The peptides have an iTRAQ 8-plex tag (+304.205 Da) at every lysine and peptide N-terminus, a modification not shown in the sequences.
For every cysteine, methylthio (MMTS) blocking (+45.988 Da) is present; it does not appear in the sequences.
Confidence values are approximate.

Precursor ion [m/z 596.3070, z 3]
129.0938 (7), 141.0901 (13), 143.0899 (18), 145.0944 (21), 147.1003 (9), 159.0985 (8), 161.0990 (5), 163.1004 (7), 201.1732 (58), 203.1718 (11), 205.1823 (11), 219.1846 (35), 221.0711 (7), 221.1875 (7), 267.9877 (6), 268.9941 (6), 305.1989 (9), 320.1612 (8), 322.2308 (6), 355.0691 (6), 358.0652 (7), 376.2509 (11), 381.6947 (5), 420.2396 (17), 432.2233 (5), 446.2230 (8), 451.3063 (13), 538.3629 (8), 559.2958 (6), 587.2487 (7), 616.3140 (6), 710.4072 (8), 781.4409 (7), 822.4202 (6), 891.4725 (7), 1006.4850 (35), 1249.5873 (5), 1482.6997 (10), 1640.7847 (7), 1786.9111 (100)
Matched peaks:
y2 +SK	538.3629
y4 +DG	710.4072
y5 +A	781.4409
b1 +D	420.2396
b5^2	446.2230
b6 +D	1006.4850
b9 +ADG	1249.5873
parent	1786.9111
Candidates, best first:
1. DRGEEDADGSK (good, 90%)
Theoretical neutral mass: 1785.8954 Da
Precursor mass error: +2.1 ppm
Precursor neutral mass: 1785.899 Da
Order not shown by the fragments: R2-E5, D8-G9, S10-K11

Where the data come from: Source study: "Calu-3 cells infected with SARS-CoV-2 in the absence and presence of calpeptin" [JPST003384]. Organism: Homo sapiens. Conditions of this sample: strain: Calu-3; material: cells. Digestion was done with trypsin. Mass spectrometer: TripleTOF 5600.